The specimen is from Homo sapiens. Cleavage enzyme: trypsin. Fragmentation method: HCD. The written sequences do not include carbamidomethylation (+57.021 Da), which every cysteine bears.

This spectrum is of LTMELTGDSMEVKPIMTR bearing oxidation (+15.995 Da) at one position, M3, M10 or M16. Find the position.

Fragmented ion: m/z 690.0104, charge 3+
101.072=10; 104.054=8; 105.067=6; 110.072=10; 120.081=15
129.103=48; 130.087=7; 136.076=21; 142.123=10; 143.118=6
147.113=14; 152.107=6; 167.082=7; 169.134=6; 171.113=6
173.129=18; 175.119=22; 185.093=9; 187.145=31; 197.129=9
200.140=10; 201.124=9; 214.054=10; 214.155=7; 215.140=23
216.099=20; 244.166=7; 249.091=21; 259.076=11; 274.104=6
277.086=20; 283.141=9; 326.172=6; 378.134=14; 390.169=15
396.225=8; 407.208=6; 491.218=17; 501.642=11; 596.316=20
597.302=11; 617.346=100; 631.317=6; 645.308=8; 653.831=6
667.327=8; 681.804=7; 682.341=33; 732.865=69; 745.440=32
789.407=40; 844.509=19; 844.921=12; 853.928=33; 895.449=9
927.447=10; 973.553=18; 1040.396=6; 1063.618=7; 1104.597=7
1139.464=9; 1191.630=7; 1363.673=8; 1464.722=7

The residue carrying it is M3: LTM[Oxidation]ELTGDSMEVKPIMTR. ion(s): y13^2 at 732.865, y14^2 at 789.407 and y15^2 at 853.928 | fits: M3 | does not fit: M10. Localization to M3 is in line with y5 at 617.346, y13^2 at 732.865 and y14^2 at 789.407; localization to M16 is not.

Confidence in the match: almost certain
Fragment matches: 104.054 -> imm(M), 175.119 -> y1, 187.145 -> a2, 197.129 -> b2-H2O, 215.140 -> b2, 249.091 -> int. TM[Oxidation], 259.076 -> int. M[Oxidation]E-H2O, 274.104 -> int. TGD, 277.086 -> int. M[Oxidation]E, 378.134 -> int. TM[Oxidation]E, 390.169 -> int. M[Oxidation]EL, 407.208 -> y3, 491.218 -> b4, 596.316 -> y10^2, 617.346 -> y5, 653.831 -> y11^2, 682.341 -> y12^2, 732.865 -> y13^2, 745.440 -> y6, 789.407 -> y14^2, 844.509 -> y7, 844.921 -> y15-H2O^2, 853.928 -> y15^2, 895.449 -> y16-CH4SO^2, 927.447 -> y16^2, 973.553 -> y8, 1104.597 -> y9, 1191.630 -> y10, 1363.673 -> y12, 1464.722 -> y13